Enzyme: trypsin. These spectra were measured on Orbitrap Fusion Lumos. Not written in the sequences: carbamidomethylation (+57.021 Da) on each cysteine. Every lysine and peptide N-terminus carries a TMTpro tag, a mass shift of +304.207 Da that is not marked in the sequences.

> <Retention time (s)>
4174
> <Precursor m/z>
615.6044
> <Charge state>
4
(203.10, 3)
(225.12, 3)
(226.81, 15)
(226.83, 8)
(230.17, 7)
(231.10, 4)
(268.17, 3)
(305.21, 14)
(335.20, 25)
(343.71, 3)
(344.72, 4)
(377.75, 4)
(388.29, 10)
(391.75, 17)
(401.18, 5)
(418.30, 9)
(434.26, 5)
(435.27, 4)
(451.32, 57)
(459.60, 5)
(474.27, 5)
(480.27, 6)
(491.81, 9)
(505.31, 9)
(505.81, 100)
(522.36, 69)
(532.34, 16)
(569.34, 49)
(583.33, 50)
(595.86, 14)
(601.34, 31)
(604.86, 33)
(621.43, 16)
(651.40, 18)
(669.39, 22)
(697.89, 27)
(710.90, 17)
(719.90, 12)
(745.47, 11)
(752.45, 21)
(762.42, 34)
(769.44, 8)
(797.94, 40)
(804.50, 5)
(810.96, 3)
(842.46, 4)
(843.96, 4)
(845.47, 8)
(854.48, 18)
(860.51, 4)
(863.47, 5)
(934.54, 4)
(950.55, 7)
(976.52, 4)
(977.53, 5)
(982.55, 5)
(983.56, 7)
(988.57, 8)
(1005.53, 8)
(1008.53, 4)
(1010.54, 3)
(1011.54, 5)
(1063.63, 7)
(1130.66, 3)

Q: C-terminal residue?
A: Lysine [K].

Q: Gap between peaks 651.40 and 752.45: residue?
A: Gap of 101.05 observed, consistent with residue mass 101.05 for threonine (T).

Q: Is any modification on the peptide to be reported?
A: None to report.

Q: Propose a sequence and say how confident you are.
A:
#1 DTGKPTWEALTEAK [99%]

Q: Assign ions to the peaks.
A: 451.32 y1+, 522.36 y2+, 651.40 y3+, 752.45 y4+, 505.81 b4++, 604.86 b6++, 697.89 b7++, 762.42 b8++, 797.94 b9++, 854.48 b10++, 595.86 b6-H2O++, 203.10 internal TE-CO, 231.10 internal TE, 305.21 cleaved tag

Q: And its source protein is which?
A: Succinylglutamic semialdehyde dehydrogenase (astD, Q6MRF6), residues 98 to 111.

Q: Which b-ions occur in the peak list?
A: b4, b6, b7, b8, b9 and b10.

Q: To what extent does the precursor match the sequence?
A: Calculation gives m/z 615.6045, hence an error of -0.2 ppm.